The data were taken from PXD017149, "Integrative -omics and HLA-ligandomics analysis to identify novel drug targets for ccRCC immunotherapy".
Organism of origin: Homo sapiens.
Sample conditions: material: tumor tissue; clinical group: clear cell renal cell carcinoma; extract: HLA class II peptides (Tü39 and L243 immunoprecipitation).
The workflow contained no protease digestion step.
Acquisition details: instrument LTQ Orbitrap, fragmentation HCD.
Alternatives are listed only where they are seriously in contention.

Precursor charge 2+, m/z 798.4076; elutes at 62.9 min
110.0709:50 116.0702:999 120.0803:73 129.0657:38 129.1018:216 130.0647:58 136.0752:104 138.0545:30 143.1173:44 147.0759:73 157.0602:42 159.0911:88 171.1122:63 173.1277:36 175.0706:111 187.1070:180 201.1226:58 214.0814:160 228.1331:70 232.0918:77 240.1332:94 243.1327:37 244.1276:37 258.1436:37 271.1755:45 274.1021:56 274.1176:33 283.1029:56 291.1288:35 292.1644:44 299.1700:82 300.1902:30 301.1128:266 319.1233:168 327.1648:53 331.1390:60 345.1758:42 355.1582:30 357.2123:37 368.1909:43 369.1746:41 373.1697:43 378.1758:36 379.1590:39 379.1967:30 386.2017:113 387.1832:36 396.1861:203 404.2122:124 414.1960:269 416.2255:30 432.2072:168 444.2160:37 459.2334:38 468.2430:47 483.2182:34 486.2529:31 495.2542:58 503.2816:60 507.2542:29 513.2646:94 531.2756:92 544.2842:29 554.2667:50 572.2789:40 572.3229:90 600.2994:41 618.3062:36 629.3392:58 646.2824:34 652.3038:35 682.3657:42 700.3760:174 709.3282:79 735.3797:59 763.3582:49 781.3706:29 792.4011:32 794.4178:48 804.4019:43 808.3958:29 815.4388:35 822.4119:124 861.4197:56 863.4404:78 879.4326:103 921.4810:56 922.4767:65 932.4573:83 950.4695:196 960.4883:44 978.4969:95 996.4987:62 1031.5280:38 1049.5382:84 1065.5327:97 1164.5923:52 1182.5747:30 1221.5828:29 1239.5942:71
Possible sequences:
#1 SSGSLVSYKSWGIGAP | 99%
Elemental formula: C72H110N18O23; Calculated monoisotopic mass: 1594.7991 Da; Precursor mass error: +1.0 ppm; Backbone bonds with an ion: 13 of 15; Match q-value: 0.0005; Source protein: Lithostathine-1-alpha (REG1A, P05451); Position in protein: 114-129; Neutral mass: 1594.801 Da
Identified fragments: 116.0702: y1, 187.1070: y2, 244.1276: y3, 357.2123: y4, 815.4388: y8, 978.4969: y9, 1065.5327: y10, 1164.5923: y11, 175.0706: b2, 232.0918: b3, 319.1233: b4, 432.2072: b5, 531.2756: b6, 618.3062: b7, 781.3706: b8, 996.4987: b10, 1182.5747: b11, 1239.5942: b12, 960.4883: y9-H2O, 157.0602: b2-H2O, 214.0814: b3-H2O, 301.1128: b4-H2O, 414.1960: b5-H2O, 513.2646: b6-H2O, 600.2994: b7-H2O, 763.3582: b8-H2O, 1221.5828: b12-H2O, 147.0759: a2, 291.1288: a4, 404.2122: a5, 503.2816: a6, 129.0657: int. GA, 143.1173: int. GI-CO, 171.1122: int. GI, 173.1277: int. SL-CO, 201.1226: int. SL, 228.1331: int. GIG, 240.1332: int. GSL-H2O, 258.1436: int. GSL, 274.1176: int. SW, 292.1644: int. YK, 299.1700: int. GIGA, 300.1902: int. SLV, 331.1390: int. SWG, 345.1758: int. SGSL, 379.1967: int. SYK, 459.2334: int. KSWG, 136.0752: Y immonium, 159.0911: W immonium